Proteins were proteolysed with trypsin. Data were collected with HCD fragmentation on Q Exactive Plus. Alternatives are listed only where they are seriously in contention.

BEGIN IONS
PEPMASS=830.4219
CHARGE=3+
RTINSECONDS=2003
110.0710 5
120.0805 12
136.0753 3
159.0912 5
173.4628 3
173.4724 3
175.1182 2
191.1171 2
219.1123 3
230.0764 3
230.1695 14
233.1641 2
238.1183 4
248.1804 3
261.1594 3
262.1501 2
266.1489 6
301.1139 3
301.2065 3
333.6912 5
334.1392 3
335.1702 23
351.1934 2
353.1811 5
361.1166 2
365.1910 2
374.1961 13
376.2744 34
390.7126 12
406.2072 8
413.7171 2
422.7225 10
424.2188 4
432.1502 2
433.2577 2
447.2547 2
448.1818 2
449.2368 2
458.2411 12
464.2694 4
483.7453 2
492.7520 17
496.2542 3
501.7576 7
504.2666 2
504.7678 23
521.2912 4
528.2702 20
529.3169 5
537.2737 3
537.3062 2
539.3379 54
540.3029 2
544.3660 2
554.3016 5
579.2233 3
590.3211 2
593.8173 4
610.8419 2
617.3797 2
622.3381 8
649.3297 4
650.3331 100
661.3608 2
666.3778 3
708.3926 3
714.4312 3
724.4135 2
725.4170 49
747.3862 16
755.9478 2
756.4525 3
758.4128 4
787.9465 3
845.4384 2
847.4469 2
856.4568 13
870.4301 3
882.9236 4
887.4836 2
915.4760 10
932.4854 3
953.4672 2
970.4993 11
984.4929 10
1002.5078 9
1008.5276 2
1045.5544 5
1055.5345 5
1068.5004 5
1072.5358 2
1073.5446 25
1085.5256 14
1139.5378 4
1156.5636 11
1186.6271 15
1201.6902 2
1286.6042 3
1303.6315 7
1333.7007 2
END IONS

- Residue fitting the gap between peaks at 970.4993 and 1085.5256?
  The difference is 115.0263, which corresponds to aspartate (D), residue mass 115.0269.

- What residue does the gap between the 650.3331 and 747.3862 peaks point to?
  The spacing comes out at 97.0531. That corresponds to proline (P), residue mass 97.0528.

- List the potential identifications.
  1. [+229.1629]-AYGEPPASALFADNMWYK[+229.1629] - confident, 99%

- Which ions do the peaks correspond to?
  b4 at 650.3331; y2 at 539.3379; y3 at 725.4170; y1 at 376.2744; b9 at 1073.5446; b5 at 747.3862; b10 at 1186.6271; y6 at 1085.5256; tag ion at 230.1695; y4 at 856.4568; imm F at 120.0805; y5 at 970.4993; y7 at 1156.5636; b8-H2O at 984.4929; b7 at 915.4760; b8 at 1002.5078; a4 at 622.3381; y8 at 1303.6315; int PPA at 266.1489; int PPAS at 353.1811; imm W at 159.0912; a9 at 1045.5544; b9-H2O at 1055.5345; y6-NH3 at 1068.5004; b2 at 464.2694; y7-NH3 at 1139.5378; int PPASA at 424.2188; b3 at 521.2912; b1 at 301.2065; int DN at 230.0764; y8-NH3 at 1286.6042; int LF at 261.1594; int FAD at 334.1392; y3-NH3 at 708.3926; int ADN at 301.1139; int FA at 219.1123; imm Y at 136.0753; a7 at 887.4836; b11 at 1333.7007; int FADN at 448.1818; y5-NH3 at 953.4672; int LF-CO at 233.1641; int FA-CO at 191.1171; int DNM at 361.1166

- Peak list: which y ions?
  y1, y2, y3, y4, y5, y6, y7 and y8.